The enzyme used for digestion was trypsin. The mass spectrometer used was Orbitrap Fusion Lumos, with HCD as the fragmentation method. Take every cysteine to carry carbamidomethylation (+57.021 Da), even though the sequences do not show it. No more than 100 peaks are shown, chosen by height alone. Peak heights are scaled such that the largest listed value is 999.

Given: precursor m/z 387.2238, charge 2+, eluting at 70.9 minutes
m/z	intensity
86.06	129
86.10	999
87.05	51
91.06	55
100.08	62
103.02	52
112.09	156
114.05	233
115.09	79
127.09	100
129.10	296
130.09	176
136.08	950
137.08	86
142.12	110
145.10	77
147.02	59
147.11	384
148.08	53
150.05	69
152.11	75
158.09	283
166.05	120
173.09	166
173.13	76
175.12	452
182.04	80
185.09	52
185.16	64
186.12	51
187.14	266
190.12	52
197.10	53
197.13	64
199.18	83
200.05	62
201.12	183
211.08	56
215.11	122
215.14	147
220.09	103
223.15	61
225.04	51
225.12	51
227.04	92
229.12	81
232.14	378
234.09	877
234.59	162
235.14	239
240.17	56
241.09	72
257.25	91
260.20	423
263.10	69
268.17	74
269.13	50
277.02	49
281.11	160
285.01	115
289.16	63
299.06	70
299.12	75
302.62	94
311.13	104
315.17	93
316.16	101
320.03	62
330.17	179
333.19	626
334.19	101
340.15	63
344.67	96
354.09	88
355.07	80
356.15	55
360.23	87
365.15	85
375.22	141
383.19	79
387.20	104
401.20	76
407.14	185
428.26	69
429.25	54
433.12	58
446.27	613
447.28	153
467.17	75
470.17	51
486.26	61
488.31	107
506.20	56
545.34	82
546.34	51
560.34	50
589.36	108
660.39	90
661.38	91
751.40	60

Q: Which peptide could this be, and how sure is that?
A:
1. [Acetyl]-AATLDLK 0.99

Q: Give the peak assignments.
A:
- 86.10: Imm-L/I
- 260.20: y2
- 147.11: y1
- 129.10: y1-H2O
- 114.05: b1
- 330.17: TLD internal
- 130.09: y1-NH3
- 375.22: y3
- 86.06: a1
- 589.36: y5
- 488.31: y4
- 660.39: y6
- 401.20: ATLD internal
- 185.09: b2

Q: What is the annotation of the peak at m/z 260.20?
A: Peak m/z 260.20 -> y2: the last 2 residues (LK), charge 1+.